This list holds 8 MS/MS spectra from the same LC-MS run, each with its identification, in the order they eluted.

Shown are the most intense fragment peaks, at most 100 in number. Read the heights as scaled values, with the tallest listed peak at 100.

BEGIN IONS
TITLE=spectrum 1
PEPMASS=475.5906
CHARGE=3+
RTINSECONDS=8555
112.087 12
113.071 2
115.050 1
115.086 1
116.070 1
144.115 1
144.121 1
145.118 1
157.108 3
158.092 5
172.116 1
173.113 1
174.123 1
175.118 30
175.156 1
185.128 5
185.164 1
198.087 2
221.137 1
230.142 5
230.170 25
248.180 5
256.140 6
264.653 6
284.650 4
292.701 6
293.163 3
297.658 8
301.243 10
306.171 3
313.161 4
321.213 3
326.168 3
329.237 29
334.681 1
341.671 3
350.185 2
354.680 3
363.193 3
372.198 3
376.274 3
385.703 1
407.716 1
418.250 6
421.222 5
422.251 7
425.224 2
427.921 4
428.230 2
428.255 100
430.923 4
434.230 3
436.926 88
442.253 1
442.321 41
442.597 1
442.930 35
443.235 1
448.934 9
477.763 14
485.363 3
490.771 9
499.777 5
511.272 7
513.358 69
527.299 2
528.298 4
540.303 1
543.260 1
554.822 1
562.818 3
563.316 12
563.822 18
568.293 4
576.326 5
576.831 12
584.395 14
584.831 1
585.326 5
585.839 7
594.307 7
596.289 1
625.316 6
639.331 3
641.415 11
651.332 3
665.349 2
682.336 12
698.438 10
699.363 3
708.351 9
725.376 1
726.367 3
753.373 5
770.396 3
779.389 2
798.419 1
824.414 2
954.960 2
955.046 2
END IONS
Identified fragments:
  175.118 y1 +R
  230.142 y3^2 +QR
  329.237 b1 +(+229.16)-V
  442.321 b2 +L
  513.358 b3 +A
  584.395 b4 +A
  641.415 b5 +G
  698.438 b6 +G
  157.108 y1-H2O
  158.092 y1-NH3
  442.253 y3-NH3
  528.298 y4-H3PO4
  264.653 y4-H3PO4^2
  372.198 y7-H3PO4^2
  407.716 y8-H3PO4^2
  443.235 y9-H3PO4^2
  499.777 y10-H3PO4^2
  576.831 b10-H3PO4^2
  301.243 a1
  485.363 a3
  442.930 prec-H3PO4^3
  112.087 R-NH3 immonium
  230.170 intact tag
Sequence: (+229.16)-VLAAGGTS(+79.97)QRR
Match confidence: 98%

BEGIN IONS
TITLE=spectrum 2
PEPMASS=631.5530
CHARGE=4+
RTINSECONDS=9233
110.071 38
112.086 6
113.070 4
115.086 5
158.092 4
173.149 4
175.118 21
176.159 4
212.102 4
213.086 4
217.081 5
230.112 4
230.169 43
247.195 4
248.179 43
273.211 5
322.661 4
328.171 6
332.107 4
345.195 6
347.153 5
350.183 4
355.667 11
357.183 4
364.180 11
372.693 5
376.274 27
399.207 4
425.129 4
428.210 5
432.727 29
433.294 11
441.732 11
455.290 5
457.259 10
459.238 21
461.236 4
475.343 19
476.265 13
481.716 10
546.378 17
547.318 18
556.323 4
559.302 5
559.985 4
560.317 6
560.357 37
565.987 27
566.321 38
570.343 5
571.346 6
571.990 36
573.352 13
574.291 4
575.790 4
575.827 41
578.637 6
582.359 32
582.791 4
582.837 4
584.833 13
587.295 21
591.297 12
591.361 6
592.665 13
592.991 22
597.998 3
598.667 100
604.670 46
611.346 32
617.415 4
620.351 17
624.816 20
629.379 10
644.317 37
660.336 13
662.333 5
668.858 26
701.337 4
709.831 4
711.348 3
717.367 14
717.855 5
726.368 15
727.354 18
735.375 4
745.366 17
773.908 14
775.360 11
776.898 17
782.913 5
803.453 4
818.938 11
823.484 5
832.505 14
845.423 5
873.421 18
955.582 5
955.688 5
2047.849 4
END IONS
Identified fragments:
  376.274 y1 +K(+229.16)
  560.357 y3 +PS
  727.354 y4 +S(+79.97)
  364.180 y4^2
  461.236 y6^2 +PP
  624.816 y10^2
  660.336 y11^2 +A
  775.360 y13^2 +DD
  345.195 b1 +(+229.16)-D
  459.238 b2 +N
  587.295 b3 +Q
  644.317 b4 +G
  745.366 b5 +T
  873.421 b6 +Q
  629.379 y4-H3PO4
  355.667 y4-NH3^2
  823.484 y6-H3PO4
  547.318 y9-H3PO4^2
  575.827 y10-H3PO4^2
  611.346 y11-H3PO4^2
  668.858 y12-H3PO4^2
  726.368 y13-H3PO4^2
  776.898 y14-H3PO4^2
  559.302 a3
  717.367 a5
  845.423 a6
  328.171 int(GGGR)
  332.107 int(TDD)
  112.086 R-NH3 immonium
  230.169 intact tag
Sequence: (+229.16)-DNQGTQTDDAGGGRPPS(+79.97)PSK(+229.16)
Match confidence: 99%

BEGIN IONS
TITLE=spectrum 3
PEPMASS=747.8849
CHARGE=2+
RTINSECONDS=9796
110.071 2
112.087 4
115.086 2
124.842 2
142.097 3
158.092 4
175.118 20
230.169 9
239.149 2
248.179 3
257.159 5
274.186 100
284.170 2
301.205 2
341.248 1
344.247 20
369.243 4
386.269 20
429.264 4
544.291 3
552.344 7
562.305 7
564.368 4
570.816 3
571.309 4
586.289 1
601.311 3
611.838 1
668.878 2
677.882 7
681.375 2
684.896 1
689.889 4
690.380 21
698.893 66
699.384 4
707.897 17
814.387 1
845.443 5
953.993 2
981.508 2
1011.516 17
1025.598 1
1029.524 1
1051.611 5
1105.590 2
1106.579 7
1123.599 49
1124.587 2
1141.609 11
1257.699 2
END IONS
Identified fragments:
  175.118 y1 +R
  274.186 y2 +V
  845.443 y9
  386.269 b1 +(+229.16)-R
  158.092 y1-NH3
  257.159 y2-NH3
  1011.516 y11-H3PO4
  552.344 b3-H3PO4
  1123.599 b10-H3PO4
  562.305 b10-H3PO4^2
  611.838 b11-H3PO4^2
  698.893 prec-H3PO4^2
  112.087 R-NH3 immonium
  230.169 intact tag
Sequence: (+229.16)-RPS(+79.97)GSGVVGDVR
Match confidence: 90%

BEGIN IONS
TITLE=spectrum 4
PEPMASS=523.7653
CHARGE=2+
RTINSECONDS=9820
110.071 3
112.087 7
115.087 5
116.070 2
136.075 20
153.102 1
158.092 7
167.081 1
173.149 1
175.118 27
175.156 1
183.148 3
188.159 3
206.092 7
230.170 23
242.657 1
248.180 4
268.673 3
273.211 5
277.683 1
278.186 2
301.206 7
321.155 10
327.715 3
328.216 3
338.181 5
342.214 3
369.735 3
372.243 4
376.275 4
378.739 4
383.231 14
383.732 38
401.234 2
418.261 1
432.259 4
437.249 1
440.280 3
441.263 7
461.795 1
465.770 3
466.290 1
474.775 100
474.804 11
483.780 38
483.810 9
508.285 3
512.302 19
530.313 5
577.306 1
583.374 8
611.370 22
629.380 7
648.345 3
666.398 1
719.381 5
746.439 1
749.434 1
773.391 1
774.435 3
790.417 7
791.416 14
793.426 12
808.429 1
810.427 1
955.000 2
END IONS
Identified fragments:
  175.118 y1 +R
  338.181 y2 +Y
  437.249 y3 +V
  508.285 y4 +A
  301.206 b1 +(+229.16)-A
  372.243 b2 +A
  158.092 y1-NH3
  321.155 y2-NH3
  577.306 y5-H3PO4
  648.345 y6-H3PO4
  441.263 b3-H3PO4
  512.302 b4-H3PO4
  611.370 b5-H3PO4
  774.435 b6-H3PO4
  273.211 a1
  474.775 prec-H3PO4^2
  112.087 R-NH3 immonium
  136.075 Y immonium
  230.170 intact tag
Sequence: (+229.16)-AAS(+79.97)AVYR
Match confidence: 99%

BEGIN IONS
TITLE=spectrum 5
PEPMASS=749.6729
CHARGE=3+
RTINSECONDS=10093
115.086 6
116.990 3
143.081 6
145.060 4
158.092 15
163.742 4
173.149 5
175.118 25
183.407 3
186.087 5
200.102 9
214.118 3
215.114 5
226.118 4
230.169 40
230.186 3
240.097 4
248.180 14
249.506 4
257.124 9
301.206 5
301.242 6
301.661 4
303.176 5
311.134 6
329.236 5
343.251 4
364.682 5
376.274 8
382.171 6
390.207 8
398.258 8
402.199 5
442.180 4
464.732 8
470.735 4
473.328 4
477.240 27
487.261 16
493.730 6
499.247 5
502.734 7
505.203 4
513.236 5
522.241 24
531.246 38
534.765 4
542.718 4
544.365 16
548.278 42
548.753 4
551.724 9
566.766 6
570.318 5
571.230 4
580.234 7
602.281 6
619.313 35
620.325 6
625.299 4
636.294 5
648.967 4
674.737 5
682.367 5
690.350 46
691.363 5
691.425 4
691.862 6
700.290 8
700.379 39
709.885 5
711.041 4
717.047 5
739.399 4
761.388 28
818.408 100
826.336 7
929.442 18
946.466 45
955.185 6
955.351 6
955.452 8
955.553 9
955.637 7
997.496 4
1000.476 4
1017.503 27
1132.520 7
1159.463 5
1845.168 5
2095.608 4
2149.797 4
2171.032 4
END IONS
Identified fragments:
  175.118 y1 +R
  303.176 y3 +AG
  390.207 y4 +S
  477.240 y5 +S
  548.278 y6 +A
  619.313 y7 +A
  690.350 y8 +A
  761.388 y9 +A
  818.408 y10 +G
  946.466 y11 +Q
  1017.503 y12 +A
  329.236 b1 +(+229.16)-V
  700.290 b4 +S(+79.97)GM(+15.99)
  1159.463 b11
  158.092 y1-NH3
  215.114 y2-NH3
  531.246 y6-NH3
  602.281 y7-NH3
  929.442 y11-NH3
  464.732 y11-H2O^2
  1000.476 y12-NH3
  398.258 b2-H3PO4
  636.294 b4-CH4SO
  826.336 b6-H2O
  1132.520 b12-H3PO4
  301.242 a1
  115.086 int(AA-CO)
  143.081 int(AA)
  145.060 int(GS)
  186.087 int(QG)
  200.102 int(AQ)
  214.118 int(AAA)
  257.124 int(AQG)
  230.169 intact tag
Sequence: (+229.16)-VS(+79.97)GM(+15.99)GSGSGGGAAQGAAAASSAGR
Match confidence: 90%
Alternatives: (+229.16)-VSGM(+15.99)GS(+79.97)GSGGGAAQGAAAASSAGR 5%

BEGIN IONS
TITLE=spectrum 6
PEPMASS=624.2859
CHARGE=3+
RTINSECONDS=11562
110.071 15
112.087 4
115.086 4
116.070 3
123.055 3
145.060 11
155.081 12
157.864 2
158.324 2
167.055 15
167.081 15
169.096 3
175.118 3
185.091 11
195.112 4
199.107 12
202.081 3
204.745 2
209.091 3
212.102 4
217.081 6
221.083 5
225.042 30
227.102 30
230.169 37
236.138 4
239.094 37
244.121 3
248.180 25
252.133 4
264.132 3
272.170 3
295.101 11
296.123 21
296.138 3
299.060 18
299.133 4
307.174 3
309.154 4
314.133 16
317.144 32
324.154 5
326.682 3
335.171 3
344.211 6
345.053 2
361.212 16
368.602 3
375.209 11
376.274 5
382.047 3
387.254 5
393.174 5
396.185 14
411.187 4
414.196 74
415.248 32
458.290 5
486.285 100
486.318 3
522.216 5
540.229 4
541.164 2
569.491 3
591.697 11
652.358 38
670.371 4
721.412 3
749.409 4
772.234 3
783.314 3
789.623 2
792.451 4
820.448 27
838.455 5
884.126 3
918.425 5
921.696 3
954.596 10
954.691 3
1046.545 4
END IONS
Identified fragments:
  317.144 y4
  414.196 y5 +P
  344.211 b1 +(+229.16)-N
  415.248 b2 +A
  486.285 b3 +A
  918.425 b7
  145.060 y2-H2O
  202.081 y3-H2O
  299.133 y4-H2O
  396.185 y5-H2O
  652.358 b5-H3PO4
  749.409 b6-H3PO4
  820.448 b7-H3PO4
  1046.545 b9-H3PO4
  387.254 a2
  458.290 a3
  155.081 int(PG)
  167.081 int(PS-H2O)
  169.096 int(AP)
  185.091 int(PS)
  195.112 int(PP)
  199.107 int(PE-CO)
  209.091 int(PE-H2O)
  212.102 int(PGG)
  217.081 int(SE)
  227.102 int(PE)
  252.133 int(PPG)
  296.123 int(EPS-H2O)
  309.154 int(PPGG)
  314.133 int(EPS)
  324.154 int(PEP)
  411.187 int(PEPS)
  540.229 int(PEPSE)
  230.169 intact tag
Sequence: (+229.16)-NAAPS(+79.97)PAPEPSEPPGGS
Match confidence: 95%

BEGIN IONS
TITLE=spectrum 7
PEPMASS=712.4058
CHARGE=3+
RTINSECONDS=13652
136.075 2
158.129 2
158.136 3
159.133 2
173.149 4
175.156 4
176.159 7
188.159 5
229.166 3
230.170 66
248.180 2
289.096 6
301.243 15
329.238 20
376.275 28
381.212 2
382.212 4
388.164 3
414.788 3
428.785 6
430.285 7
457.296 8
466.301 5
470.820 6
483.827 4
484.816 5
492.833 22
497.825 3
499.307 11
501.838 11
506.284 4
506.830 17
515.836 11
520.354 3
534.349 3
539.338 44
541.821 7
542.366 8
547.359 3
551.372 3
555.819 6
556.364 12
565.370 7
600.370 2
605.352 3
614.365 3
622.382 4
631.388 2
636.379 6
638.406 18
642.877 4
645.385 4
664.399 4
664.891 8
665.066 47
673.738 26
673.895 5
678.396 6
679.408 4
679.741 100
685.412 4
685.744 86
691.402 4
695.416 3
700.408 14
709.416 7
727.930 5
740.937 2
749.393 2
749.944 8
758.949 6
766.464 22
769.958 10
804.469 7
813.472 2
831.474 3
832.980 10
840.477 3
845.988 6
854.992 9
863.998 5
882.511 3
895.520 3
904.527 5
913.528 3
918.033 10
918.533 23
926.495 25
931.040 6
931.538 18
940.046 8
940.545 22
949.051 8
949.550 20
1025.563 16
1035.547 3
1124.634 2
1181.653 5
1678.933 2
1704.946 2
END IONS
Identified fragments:
  376.275 y1 +K(+229.16)
  539.338 y2 +Y
  638.406 y3 +V
  766.464 y5 +GA
  926.495 y6 +C(+57.02)
  1025.563 y7 +V
  1124.634 y8 +V
  1181.653 y9 +G
  769.958 y10^2 +K(+229.16)
  329.238 b1 +(+229.16)-V
  430.285 b2 +T
  506.284 b5^2 +S(+79.97)K(+229.16)G
  555.819 b6^2 +V
  605.352 b7^2 +V
  749.393 b10^2 +C(+57.02)GA
  804.469 y11-H3PO4^2
  854.992 y12-H3PO4^2
  499.307 b3-H3PO4
  428.785 b4-H3PO4^2
  457.296 b5-H3PO4^2
  506.830 b6-H3PO4^2
  556.364 b7-H3PO4^2
  636.379 b8-H3PO4^2
  664.891 b9-H3PO4^2
  700.408 b10-H3PO4^2
  749.944 b11-H3PO4^2
  831.474 b12-H3PO4^2
  301.243 a1
  679.741 prec-H3PO4^3
  289.096 int(C(+57.02)GA)
  388.164 int(VC(+57.02)GA)
  136.075 Y immonium
  230.170 intact tag
Sequence: (+229.16)-VTS(+79.97)K(+229.16)GVVC(+57.02)GAVYK(+229.16)
Match confidence: 90%

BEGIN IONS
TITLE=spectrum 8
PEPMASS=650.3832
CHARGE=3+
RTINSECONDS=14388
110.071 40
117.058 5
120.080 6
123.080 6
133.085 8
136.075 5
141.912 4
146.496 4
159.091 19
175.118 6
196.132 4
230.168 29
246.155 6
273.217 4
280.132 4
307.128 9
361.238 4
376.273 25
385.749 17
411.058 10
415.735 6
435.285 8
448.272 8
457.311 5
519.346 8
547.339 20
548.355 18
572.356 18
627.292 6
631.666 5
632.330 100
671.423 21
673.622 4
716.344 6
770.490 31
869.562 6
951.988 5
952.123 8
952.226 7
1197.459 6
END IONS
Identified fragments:
  376.273 y1 +K(+229.16)
  548.355 y3 +AT
  572.356 b4
  671.423 b5 +V
  770.490 b6 +V
  869.562 b7 +V
  230.168 intact tag
Sequence: (+229.16)-GVSVVVVATSSADATK(+229.16)
Match confidence: 90%

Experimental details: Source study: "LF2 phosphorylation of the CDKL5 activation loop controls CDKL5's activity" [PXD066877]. Biological source: Chlamydomonas reinhardtii. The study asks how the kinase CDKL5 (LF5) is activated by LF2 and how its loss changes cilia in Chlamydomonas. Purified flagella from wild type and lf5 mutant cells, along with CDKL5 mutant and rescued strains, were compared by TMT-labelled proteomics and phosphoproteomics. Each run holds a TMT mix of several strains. Sample conditions: method: TMT 6-plex, Q Exactive Plus. The digestion used trypsin. Fragmentation mode: HCD.